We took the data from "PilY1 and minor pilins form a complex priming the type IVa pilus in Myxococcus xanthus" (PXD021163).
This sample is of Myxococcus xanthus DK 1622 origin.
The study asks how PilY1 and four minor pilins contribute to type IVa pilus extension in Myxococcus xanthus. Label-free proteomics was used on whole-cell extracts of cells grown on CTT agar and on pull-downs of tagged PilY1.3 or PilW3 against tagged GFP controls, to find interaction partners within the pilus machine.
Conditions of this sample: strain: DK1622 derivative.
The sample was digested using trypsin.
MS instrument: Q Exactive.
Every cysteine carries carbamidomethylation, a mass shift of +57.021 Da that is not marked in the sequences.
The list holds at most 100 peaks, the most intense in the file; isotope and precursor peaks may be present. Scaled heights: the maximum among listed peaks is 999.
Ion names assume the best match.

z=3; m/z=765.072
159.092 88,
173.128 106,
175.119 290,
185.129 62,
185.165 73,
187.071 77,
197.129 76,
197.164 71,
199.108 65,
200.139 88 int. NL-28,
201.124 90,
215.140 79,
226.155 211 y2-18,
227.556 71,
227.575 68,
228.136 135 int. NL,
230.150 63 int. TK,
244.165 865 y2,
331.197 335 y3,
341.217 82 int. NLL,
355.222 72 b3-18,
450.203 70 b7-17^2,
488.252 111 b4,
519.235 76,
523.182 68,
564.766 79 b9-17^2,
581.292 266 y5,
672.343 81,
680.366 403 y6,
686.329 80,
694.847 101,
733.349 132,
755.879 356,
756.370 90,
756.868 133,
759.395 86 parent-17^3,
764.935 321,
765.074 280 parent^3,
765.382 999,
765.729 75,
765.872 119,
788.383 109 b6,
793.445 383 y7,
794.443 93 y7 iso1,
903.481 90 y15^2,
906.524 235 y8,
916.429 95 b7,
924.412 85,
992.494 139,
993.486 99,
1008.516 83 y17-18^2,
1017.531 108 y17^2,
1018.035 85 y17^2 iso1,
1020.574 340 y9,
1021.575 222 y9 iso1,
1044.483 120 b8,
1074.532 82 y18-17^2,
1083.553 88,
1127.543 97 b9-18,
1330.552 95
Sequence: KMLDHYQQTKNLLVSYSPK
Certainty: 0.99
Mods: none | Backbone bonds with an ion: 12 of 18 | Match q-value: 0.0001 | Species: Myxococcus xanthus | Observed mass: 2292.194 Da